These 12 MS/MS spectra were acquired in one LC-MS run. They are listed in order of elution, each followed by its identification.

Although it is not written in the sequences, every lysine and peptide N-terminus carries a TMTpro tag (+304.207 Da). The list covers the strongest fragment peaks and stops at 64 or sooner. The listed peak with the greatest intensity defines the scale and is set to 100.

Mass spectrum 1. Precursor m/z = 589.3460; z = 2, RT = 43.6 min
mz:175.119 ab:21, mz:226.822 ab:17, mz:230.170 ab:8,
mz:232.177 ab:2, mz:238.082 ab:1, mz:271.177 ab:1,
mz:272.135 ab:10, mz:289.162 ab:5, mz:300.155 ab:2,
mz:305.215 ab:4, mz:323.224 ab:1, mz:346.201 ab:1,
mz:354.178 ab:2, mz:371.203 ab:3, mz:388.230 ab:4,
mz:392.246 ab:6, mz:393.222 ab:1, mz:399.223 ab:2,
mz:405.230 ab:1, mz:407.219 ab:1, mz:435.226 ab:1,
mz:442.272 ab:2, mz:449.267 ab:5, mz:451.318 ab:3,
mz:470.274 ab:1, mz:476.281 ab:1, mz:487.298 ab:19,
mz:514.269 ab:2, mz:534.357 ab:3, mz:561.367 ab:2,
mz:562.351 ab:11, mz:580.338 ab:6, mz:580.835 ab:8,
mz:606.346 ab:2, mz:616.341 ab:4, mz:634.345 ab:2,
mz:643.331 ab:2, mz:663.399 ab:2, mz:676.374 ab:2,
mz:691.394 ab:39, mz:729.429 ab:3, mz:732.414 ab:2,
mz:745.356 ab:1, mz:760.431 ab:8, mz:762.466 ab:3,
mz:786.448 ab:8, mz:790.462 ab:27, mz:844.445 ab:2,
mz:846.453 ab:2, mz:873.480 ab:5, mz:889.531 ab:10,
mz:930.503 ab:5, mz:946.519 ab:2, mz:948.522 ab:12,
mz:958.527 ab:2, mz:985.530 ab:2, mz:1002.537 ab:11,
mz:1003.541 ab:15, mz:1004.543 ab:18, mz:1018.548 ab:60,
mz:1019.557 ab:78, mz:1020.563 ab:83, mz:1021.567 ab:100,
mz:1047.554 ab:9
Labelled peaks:
y1	175.119
y2	289.162
y3	388.230
y4	487.298
y5	616.341
y6	729.429
y7	786.448
b1	392.246
b2	449.267
b3	562.351
b4	691.394
b5	790.462
b6	889.531
y2-NH3	272.135
y3-NH3	371.203
y4-NH3	470.274
a3	534.357
a4	663.399
a5	762.466
precursor-H2O++	580.338
precursor-NH3++	580.835
internal GIE	300.155
internal GIEV	399.223
tag ion	305.215
Likeliest peptide: SGIEVVNR
Certainty: confident, 99%
Modified residues: only the fixed ones
Error: -1.1 ppm
Cleavages seen: 7 of 7
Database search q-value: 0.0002
Measured neutral mass: 1176.677 Da

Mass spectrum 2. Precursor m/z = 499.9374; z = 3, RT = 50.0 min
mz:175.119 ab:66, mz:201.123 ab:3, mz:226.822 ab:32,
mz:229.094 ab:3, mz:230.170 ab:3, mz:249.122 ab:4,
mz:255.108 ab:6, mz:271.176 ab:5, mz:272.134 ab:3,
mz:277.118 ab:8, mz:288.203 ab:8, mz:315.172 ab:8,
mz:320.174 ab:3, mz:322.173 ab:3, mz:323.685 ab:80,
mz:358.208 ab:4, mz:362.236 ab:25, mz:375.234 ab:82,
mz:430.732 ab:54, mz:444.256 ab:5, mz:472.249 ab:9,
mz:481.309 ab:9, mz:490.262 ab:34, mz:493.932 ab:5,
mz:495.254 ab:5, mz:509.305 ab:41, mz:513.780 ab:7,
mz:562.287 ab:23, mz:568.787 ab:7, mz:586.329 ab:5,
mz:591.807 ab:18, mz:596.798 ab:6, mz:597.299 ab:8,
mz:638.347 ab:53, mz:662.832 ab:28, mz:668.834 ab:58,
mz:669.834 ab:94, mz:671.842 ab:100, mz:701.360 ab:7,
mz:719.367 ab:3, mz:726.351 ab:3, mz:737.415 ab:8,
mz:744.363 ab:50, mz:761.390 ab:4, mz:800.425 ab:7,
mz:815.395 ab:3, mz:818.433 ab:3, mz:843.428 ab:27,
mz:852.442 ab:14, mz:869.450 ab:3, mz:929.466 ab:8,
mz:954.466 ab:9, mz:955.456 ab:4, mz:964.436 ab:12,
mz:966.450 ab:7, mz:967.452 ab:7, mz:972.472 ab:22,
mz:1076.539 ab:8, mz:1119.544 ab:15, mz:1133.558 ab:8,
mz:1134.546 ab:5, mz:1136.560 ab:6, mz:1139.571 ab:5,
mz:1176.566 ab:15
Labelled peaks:
y1	175.119
y2	288.203
y3	375.234
y4	490.262
y5++	323.685
y6	761.390
y7++	430.732
y8++	495.254
y9	1136.560
y9++	568.787
b1	362.236
b2	509.305
b3	638.347
b4	737.415
b5	852.442
b7++	562.287
y2-NH3	271.176
y3-NH3	358.208
y4-H2O	472.249
y5-NH3++	315.172
y6-NH3	744.363
y7-NH3	843.428
y8-NH3	972.472
y9-NH3	1119.544
b8-H2O++	596.798
a2	481.309
precursor-H2O+++	493.932
internal SL	201.123
internal FE-CO	249.122
internal DR	272.134
internal FE	277.118
b8-H2O++ iso1	597.299
Likeliest peptide: GFEVDRDSLR
Certainty: confident, 99%
Modified residues: only the fixed ones
Error: -0.3 ppm
Cleavages seen: 9 of 9
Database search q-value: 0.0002
Measured neutral mass: 1496.790 Da

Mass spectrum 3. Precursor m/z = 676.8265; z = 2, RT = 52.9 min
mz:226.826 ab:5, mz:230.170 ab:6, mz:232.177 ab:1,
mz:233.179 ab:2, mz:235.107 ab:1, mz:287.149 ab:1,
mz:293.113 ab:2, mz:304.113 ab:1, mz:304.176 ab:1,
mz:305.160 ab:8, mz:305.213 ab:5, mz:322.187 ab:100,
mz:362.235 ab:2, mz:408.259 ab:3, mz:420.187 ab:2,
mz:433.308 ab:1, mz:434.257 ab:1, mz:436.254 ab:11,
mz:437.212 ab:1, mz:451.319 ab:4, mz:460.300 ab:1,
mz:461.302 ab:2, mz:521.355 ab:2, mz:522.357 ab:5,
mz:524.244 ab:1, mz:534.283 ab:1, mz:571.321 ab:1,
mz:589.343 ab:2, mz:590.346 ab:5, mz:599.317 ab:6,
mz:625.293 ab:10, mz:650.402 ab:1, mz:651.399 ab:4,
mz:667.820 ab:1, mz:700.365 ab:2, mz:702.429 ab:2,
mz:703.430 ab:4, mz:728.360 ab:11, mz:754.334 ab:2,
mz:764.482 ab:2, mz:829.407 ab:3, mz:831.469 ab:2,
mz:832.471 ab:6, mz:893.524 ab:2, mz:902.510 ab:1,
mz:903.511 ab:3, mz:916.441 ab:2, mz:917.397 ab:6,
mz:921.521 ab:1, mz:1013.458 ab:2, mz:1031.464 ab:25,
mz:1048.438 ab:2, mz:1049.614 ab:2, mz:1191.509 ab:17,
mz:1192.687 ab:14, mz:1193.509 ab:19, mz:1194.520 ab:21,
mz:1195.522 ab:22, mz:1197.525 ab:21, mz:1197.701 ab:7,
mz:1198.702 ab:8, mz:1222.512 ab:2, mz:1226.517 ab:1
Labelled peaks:
y2	322.187
y3	437.212
y4	524.244
y5	625.293
y6	754.334
y7	917.397
b1	436.254
b2	599.317
b3	728.360
b4	829.407
b5	916.441
b6	1031.464
y2-H2O	304.176
y2-NH3	305.160
y3-NH3	420.187
b6-H2O	1013.458
a1	408.259
a2	571.321
a3	700.365
precursor-H2O++	667.820
internal YE	293.113
internal TSD	304.113
tag ion	305.213
Likeliest peptide: MYETSDFR
Certainty: confident, 99%
Modified residues: only the fixed ones
Error: -1.4 ppm
Cleavages seen: 6 of 7
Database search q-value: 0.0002
Measured neutral mass: 1351.638 Da

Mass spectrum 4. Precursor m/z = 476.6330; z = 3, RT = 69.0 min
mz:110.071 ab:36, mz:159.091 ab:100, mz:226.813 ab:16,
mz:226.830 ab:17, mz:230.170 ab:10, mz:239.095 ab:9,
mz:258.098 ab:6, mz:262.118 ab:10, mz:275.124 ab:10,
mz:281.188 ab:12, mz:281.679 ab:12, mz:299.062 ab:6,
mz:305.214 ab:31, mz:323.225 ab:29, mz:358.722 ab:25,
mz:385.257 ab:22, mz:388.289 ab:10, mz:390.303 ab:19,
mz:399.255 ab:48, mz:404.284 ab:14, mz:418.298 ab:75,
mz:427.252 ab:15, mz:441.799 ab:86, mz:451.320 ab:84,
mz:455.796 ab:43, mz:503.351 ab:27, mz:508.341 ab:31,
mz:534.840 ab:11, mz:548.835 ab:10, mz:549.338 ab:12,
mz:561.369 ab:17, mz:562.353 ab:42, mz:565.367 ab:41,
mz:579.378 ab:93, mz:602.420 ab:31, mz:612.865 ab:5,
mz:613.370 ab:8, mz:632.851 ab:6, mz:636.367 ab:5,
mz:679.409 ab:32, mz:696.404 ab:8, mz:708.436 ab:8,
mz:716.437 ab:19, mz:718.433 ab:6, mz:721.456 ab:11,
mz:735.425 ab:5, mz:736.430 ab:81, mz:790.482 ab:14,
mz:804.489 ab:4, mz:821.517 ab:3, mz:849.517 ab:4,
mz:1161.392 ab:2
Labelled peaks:
y1	451.320
y2	579.378
b1	418.298
b2	565.367
b3	679.409
b4	736.430
b5	849.517
y2-H2O	561.369
y2-NH3	562.353
y2-NH3++	281.679
a1	390.303
a4	708.436
a5	821.517
tag ion	305.214
Likeliest peptide: IFNGIQK
Certainty: confident, 99%
Modified residues: only the fixed ones
Error: -1.5 ppm
Cleavages seen: 6 of 6
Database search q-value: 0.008
Measured neutral mass: 1426.877 Da

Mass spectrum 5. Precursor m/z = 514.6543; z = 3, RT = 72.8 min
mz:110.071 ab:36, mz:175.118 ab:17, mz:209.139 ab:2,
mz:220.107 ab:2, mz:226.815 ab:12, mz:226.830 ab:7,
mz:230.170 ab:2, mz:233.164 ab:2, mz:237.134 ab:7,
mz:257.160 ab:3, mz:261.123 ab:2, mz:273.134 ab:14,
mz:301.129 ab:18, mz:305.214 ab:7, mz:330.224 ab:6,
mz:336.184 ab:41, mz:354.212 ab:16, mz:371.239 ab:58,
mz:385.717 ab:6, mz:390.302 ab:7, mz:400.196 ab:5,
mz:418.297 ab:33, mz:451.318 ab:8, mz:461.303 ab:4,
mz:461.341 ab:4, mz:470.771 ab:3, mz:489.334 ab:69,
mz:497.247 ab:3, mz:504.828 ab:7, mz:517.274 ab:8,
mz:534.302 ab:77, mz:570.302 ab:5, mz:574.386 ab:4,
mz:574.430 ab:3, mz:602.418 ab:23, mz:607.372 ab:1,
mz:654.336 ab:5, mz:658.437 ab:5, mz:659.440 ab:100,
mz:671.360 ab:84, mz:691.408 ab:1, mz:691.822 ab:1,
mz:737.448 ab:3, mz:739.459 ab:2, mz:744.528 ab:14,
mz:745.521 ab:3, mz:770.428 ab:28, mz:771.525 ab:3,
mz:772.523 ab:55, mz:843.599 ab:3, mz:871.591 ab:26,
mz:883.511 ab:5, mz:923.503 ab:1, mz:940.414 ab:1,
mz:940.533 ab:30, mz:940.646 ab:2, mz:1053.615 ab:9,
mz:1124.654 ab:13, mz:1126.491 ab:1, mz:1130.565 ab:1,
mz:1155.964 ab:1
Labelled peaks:
y1	175.118
y3	371.239
y4	534.302
y5	671.360
y5++	336.184
y6	770.428
y6++	385.717
y7	883.511
y8	940.533
y8++	470.771
y9	1053.615
y10	1124.654
b1	418.297
b2	489.334
b3	602.418
b4	659.440
b5	772.523
b6	871.591
b7++	504.828
y2-NH3	257.160
y3-NH3	354.212
y4-NH3	517.274
y5-NH3	654.336
y8-NH3	923.503
a1	390.302
a2	461.341
a5	744.528
a6	843.599
internal VH-CO	209.139
internal VH	237.134
internal YP	261.123
internal HY-CO	273.134
internal HY	301.129
internal VHY	400.196
internal VHYP	497.247
imm(H)	110.071
tag ion	305.214
Likeliest peptide: LAIGLVHYPVR
Certainty: confident, 99%
Modified residues: only the fixed ones
Error: -0.2 ppm
Cleavages seen: 9 of 10
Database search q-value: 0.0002
Measured neutral mass: 1540.941 Da

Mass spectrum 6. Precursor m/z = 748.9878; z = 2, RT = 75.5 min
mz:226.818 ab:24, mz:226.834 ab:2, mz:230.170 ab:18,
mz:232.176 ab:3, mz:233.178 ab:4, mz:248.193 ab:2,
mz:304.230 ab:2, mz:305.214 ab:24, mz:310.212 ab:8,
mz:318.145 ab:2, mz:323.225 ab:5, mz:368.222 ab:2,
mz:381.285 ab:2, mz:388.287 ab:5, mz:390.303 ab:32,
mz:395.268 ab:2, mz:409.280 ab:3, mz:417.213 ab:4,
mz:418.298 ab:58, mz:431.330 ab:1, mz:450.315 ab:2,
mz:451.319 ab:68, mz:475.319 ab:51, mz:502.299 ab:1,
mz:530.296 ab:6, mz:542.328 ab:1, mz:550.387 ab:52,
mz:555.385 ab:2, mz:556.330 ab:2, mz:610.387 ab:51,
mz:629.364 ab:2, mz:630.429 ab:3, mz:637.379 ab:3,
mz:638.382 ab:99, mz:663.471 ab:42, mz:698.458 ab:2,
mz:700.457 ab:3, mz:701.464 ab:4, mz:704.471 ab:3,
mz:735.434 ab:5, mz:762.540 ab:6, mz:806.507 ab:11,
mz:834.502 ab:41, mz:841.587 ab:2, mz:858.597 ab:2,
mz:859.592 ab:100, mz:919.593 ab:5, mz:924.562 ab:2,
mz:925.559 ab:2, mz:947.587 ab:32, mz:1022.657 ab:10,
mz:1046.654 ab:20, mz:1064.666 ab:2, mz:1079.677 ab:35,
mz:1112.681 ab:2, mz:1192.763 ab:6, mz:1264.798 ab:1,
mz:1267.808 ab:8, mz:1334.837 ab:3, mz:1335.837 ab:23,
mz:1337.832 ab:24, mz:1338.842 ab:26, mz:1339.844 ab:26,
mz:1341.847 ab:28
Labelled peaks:
y1	451.319
y2	550.387
y3	663.471
y4	762.540
y5	859.592
y6	1022.657
y7	1079.677
b1	418.298
b2	475.319
b3	638.382
b4	735.434
b5	834.502
b6	947.587
b7	1046.654
a1	390.303
a3	610.387
a5	806.507
a6	919.593
internal PVI	310.212
internal GYP	318.145
internal PVIV	409.280
internal GYPV	417.213
tag ion	305.214
Likeliest peptide: IGYPVIVK
Certainty: confident, 99%
Modified residues: only the fixed ones
Error: -0.9 ppm
Cleavages seen: 7 of 7
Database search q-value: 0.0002
Measured neutral mass: 1495.961 Da

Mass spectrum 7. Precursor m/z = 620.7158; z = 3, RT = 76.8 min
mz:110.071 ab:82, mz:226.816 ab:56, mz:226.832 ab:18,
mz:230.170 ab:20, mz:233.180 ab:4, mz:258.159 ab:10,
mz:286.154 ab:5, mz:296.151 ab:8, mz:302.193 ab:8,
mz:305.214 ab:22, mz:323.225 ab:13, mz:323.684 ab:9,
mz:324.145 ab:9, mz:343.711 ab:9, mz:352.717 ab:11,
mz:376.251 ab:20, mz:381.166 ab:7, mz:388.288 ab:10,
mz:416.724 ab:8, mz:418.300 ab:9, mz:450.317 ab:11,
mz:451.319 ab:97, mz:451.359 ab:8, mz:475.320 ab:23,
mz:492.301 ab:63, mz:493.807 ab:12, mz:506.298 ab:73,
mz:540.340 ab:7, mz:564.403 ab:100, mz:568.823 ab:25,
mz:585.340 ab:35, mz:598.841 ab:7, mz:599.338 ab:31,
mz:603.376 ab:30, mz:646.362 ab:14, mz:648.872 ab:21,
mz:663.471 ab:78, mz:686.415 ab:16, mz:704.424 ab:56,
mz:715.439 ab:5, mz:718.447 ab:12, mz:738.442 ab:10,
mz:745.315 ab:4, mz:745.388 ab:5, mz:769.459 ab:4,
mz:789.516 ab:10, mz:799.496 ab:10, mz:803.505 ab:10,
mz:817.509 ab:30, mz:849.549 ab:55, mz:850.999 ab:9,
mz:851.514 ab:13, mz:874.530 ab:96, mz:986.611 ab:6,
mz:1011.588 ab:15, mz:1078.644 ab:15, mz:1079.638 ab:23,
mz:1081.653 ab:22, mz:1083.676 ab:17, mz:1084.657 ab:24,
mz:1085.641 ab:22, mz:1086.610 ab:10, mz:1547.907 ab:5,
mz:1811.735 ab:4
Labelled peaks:
y1	451.319
y2	564.403
y3	663.471
y4	849.549
y5	986.611
y5++	493.807
b1	376.251
b2	475.320
b3	603.376
b4	704.424
b5	817.509
b6	874.530
b7	1011.588
b7++	506.298
b8++	599.338
b9++	648.872
b4-H2O	686.415
b5-H2O	799.496
a5	789.516
internal WV-CO	258.159
internal WV	286.154
internal HW-CO	296.151
internal HW	324.145
internal GHW	381.166
imm(H)	110.071
tag ion	305.214
Likeliest peptide: AVQTIGHWVLK
Certainty: confident, 99%
Modified residues: only the fixed ones
Error: -1.2 ppm
Cleavages seen: 10 of 10
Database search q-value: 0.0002
Measured neutral mass: 1859.126 Da

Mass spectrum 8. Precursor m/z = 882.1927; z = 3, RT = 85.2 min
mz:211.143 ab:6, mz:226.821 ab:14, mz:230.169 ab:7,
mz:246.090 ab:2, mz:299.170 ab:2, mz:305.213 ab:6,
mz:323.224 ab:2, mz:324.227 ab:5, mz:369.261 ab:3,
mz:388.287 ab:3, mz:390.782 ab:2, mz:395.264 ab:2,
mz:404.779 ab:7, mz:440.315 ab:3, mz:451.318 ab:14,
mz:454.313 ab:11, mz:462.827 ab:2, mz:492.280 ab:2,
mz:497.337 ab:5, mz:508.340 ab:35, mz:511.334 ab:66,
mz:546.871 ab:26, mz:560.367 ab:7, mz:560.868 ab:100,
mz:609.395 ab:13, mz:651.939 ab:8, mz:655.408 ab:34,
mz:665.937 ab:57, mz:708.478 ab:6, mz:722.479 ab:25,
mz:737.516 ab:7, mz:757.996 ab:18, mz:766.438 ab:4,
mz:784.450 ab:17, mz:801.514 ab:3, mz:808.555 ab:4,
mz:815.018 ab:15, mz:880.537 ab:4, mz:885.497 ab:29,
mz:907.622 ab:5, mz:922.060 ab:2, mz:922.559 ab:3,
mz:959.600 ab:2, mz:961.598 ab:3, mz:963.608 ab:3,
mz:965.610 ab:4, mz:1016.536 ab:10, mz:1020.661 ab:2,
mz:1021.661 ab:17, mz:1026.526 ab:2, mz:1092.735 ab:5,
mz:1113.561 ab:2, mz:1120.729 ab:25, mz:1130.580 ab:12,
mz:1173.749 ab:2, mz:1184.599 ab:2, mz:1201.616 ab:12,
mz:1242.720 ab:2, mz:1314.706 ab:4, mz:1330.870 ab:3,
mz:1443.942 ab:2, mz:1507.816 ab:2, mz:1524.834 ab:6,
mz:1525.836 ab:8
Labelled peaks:
y1	451.318
y2	508.340
y3	655.408
y4	784.450
y5	885.497
y6	1016.536
y7	1130.580
y8	1201.616
y9	1314.706
y11	1524.834
b1	737.516
b1++	369.261
b2	808.555
b2++	404.779
b3	907.622
b3++	454.313
b4	1021.661
b4++	511.334
b5	1120.729
b5++	560.868
b6++	609.395
b7	1330.870
b7++	665.937
b8	1443.942
b8++	722.479
b9++	757.996
b10++	815.018
b11++	880.537
y4-H2O	766.438
y7-NH3	1113.561
y8-NH3	1184.599
y11-NH3	1507.816
b12-H2O++	922.060
a5	1092.735
internal PL	211.143
internal NM	246.090
internal LAN	299.170
internal PLL	324.227
internal PLLA	395.264
tag ion	305.213
b12-H2O++ iso1	922.559
y11 iso1	1525.836
Likeliest peptide: KAVNVPLLANMTEFGK
Certainty: confident, 99%
Modified residues: only the fixed ones
Error: -1.5 ppm
Cleavages seen: 15 of 15
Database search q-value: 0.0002
Measured neutral mass: 2643.556 Da

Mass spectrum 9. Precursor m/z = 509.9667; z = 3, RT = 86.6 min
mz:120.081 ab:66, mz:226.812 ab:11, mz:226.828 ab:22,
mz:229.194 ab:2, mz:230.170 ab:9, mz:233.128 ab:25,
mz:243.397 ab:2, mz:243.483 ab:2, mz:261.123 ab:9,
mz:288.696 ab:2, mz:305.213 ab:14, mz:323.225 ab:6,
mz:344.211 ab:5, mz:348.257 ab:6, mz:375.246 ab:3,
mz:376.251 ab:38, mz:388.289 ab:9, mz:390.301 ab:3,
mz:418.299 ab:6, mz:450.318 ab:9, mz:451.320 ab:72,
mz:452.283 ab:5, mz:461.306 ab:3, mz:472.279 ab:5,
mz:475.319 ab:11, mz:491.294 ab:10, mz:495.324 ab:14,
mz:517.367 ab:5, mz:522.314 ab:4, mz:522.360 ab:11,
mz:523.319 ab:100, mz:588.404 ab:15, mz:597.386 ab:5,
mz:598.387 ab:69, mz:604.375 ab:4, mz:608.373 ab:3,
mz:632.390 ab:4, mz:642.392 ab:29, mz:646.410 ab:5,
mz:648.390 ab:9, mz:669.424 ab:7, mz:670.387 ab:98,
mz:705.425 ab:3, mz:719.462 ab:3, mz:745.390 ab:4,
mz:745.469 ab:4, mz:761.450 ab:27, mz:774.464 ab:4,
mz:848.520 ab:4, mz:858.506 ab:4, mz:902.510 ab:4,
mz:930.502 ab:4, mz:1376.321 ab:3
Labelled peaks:
y1	451.320
y2	598.387
y3	761.450
y4	858.506
b1	376.251
b2	523.319
b3	670.387
b5	930.502
a1	348.257
a2	495.324
a3	642.392
a5	902.510
internal PY-CO	233.128
internal PY	261.123
imm(F)	120.081
tag ion	305.213
Likeliest peptide: AFFPYFK
Certainty: confident, 99%
Modified residues: only the fixed ones
Error: +0.0 ppm
Cleavages seen: 6 of 6
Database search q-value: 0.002
Measured neutral mass: 1526.878 Da

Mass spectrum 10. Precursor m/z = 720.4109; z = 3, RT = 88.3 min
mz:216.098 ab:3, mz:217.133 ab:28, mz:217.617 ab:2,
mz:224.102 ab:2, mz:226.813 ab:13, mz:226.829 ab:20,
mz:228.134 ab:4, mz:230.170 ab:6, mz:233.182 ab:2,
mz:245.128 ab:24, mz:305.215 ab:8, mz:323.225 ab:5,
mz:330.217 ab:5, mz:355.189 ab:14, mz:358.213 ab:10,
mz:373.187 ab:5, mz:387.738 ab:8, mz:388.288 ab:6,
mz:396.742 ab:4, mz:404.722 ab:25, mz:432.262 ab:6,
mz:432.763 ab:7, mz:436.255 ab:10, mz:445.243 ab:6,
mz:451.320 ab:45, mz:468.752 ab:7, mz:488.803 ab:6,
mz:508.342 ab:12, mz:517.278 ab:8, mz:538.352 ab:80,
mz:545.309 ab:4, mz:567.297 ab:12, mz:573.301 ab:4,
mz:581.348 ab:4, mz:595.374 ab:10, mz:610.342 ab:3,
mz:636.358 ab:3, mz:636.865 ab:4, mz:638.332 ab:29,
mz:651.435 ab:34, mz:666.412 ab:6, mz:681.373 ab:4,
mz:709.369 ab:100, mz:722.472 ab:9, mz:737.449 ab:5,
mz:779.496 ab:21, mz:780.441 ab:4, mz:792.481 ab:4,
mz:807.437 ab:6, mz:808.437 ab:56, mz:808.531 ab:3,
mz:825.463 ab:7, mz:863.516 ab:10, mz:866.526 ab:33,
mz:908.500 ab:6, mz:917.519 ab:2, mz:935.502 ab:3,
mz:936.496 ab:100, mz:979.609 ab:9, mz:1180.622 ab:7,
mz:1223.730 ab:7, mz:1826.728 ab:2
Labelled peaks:
y1	451.320
y2	538.352
y3	651.435
y4	722.472
y5	779.496
y6	866.526
y7	979.609
y9	1223.730
b1	436.255
b2	567.297
b3	638.332
b4	709.369
b5	808.437
b6	936.496
b8	1180.622
a3	610.342
a4	681.373
a5	780.441
a6	908.500
internal SGA	216.098
internal PF-CO	217.133
internal VQ	228.134
internal PF	245.128
internal PFI	358.213
internal QPF	373.187
internal PFIS	445.243
internal PFISGA	573.301
tag ion	305.215
Likeliest peptide: MMAAVQPFISGAISK
Certainty: confident, 99%
Modified residues: only the fixed ones
Error: -1.4 ppm
Cleavages seen: 13 of 14
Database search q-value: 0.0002
Measured neutral mass: 2158.211 Da

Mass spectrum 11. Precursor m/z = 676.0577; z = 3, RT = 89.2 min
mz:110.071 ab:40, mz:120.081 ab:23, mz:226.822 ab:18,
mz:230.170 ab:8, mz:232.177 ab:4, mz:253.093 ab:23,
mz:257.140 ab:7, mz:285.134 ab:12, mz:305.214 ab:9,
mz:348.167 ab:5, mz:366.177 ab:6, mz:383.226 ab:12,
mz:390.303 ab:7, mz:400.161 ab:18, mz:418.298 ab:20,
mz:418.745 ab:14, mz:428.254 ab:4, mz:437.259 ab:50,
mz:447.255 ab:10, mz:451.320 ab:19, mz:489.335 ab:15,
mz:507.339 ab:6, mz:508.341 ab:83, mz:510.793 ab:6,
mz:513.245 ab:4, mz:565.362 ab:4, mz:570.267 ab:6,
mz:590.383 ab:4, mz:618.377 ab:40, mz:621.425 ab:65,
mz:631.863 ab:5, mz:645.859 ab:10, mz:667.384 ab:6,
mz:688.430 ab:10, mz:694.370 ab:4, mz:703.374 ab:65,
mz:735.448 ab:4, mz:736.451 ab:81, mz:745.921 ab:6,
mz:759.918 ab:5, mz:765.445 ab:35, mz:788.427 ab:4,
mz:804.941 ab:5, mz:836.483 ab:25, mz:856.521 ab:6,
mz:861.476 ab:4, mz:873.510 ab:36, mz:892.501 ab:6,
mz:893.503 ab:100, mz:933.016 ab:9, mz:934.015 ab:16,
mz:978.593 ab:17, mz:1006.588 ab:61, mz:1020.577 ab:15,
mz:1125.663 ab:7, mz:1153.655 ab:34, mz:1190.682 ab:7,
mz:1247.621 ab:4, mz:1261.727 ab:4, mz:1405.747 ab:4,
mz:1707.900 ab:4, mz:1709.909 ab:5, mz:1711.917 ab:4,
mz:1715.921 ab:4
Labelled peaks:
y1	451.320
y2	508.341
y3	621.425
y4	736.451
y5	873.510
y5++	437.259
y6	1020.577
y6++	510.793
y8	1190.682
y9	1261.727
y12++	804.941
b1	418.298
b2	489.335
b3	618.377
b4	765.445
b5	836.483
b6	893.503
b7	1006.588
b8	1153.655
b9++	645.859
b10	1405.747
b10++	703.374
b11++	759.918
b12++	788.427
y5-H2O++	428.254
b10-H2O++	694.370
a1	390.303
a3	590.383
a7	978.593
a8	1125.663
internal HD	253.093
internal FH-CO	257.140
internal FH	285.134
internal HDI	366.177
internal FHD	400.161
internal LFHD	513.245
imm(H)	110.071
imm(F)	120.081
tag ion	305.214
Likeliest peptide: LAEFAGLFHDIGK
Certainty: confident, 99%
Modified residues: only the fixed ones
Error: -1.6 ppm
Cleavages seen: 12 of 12
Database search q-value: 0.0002
Measured neutral mass: 2025.151 Da

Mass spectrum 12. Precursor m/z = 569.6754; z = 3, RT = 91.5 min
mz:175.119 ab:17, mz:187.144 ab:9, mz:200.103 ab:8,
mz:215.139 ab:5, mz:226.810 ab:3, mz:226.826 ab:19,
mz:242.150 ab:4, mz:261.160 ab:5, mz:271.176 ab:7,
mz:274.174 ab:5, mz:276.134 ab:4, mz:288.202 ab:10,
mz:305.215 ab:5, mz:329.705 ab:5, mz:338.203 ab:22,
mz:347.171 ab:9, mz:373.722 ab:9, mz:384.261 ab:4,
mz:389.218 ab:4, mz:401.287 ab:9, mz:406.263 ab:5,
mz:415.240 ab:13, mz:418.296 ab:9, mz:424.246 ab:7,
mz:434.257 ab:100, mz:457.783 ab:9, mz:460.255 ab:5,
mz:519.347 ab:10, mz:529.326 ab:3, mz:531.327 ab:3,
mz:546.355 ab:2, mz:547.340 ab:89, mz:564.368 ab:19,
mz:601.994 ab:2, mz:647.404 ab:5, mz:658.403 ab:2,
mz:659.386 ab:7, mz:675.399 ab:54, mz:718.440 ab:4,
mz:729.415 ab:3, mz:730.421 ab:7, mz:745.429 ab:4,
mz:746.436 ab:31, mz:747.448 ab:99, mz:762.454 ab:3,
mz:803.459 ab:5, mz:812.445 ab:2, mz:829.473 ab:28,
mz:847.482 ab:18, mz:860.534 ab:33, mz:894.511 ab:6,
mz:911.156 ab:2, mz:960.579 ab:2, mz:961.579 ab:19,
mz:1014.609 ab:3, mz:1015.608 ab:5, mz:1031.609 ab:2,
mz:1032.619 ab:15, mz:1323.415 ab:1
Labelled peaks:
y1	175.119
y2	288.202
y3	401.287
y6	747.448
y7	860.534
y8	961.579
y9	1032.619
b1	434.257
b2	547.340
b3	675.399
b4	746.436
b5	847.482
b7	1031.609
y2-NH3	271.176
y3-NH3	384.261
y4-NH3	531.327
y5-NH3	659.386
y6-NH3	730.421
y9-H2O	1014.609
b2-H2O	529.326
b4-NH3	729.415
b5-H2O	829.473
a1	406.263
a2	519.347
a3	647.404
a4	718.440
internal TI-CO	187.144
internal QA	200.103
internal TI	215.139
internal IQ	242.150
internal FL	261.160
internal QF	276.134
internal AQF	347.171
internal QFL	389.218
internal IAQF	460.255
tag ion	305.215
Likeliest peptide: EIQATIAQFLIR
Certainty: fairly confident, 90%
Also possible: EIQATIAQFLLR [doubtful, 5%]
Modified residues: only the fixed ones
Error: -0.5 ppm
Cleavages seen: 10 of 11
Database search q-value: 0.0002
Measured neutral mass: 1706.004 Da

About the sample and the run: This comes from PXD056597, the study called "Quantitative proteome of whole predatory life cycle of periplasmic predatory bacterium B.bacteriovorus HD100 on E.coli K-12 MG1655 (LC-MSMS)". Organism of origin: Bdellovibrio bacteriovorus HD100. Conditions of this sample: strain: HD100 and K-12 MG1655; material: cell pellet; genotype: wild type; medium: Ca/HEPES buffer. Digestion of the proteins employed trypsin. The instrument used was Orbitrap Fusion Lumos.